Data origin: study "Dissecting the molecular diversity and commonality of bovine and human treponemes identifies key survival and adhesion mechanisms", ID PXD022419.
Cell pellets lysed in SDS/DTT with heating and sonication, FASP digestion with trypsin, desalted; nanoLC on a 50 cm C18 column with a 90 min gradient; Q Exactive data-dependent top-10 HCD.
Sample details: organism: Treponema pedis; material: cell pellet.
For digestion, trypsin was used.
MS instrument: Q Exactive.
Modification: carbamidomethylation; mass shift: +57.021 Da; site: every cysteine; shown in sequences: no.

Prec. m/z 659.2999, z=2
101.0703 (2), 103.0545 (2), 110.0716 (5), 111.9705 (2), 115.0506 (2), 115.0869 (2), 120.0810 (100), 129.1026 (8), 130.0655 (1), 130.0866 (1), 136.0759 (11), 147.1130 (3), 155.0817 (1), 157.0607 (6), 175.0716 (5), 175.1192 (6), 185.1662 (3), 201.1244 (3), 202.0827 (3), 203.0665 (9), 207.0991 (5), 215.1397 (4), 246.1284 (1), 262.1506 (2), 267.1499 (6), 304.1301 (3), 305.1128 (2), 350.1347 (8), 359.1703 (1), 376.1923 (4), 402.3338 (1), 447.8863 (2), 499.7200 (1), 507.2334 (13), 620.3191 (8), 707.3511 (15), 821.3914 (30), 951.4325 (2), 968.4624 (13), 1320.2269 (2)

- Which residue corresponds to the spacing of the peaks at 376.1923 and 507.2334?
  The peaks are 131.0411 apart, matching methionine (M) with residue mass 131.0405.

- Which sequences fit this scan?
  SDFFNSIMNSR
Confidence: 0.99

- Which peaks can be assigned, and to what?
  120.08	immonium F
175.07	a2
175.12	y1
201.12	SI internal
202.08	NS internal
203.07	b2
262.15	y2
350.13	b3
359.17	y3-NH3
376.19	y3
507.23	y4
620.32	y5
707.35	y6
821.39	y7
951.43	y8-NH3
968.46	y8

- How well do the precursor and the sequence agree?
  Expected m/z 659.2982; deviation +2.5 ppm.

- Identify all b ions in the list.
  b2 and b3.

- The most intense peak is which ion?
  That's immonium F at m/z 120.0810, in other words the immonium ion of phenylalanine.

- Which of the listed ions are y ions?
  y1, y2, y3, y4, y5, y6, y7 and y8.